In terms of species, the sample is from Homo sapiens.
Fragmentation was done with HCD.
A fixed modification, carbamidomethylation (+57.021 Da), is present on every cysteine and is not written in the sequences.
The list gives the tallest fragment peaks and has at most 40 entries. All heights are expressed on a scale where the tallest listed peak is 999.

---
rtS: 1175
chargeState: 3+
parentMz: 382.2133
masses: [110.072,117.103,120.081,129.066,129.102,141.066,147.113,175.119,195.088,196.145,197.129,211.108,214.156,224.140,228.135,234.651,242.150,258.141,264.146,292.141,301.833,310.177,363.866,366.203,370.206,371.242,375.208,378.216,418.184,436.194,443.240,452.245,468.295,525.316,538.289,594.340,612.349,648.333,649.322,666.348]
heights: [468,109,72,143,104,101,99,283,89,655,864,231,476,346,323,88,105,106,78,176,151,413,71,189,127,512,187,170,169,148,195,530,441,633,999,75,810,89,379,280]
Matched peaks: 175.12 y1; 371.24 y3; 468.30 y4; 234.65 y4++; 525.32 y5; 612.35 y6; 375.21 y7++; 452.25 y9++; 301.83 y9+++; 242.15 b2; 594.34 y6-H2O; 366.20 y7-H2O++; 443.24 y9-H2O++; 224.14 b2-H2O; 378.22 b4-H2O; 258.14 b5-H2O++; 214.16 a2; 195.09 internal-GH; 197.13 internal-PV; 292.14 internal-PGH; 436.19 internal-PGHSG; 110.07 imm H
Call: QLPGHSGPPVR
Match confidence: very strong, 99%
Modifications: none | Error: +2.8 ppm | Matched intensity: 61% | Cleavages seen: 7 of 10 | Source protein: FK506-binding protein-like (FKBPL, Q9UIM3) | Residues: 176-186 | Species: Homo sapiens | Measured neutral mass: 1143.618 Da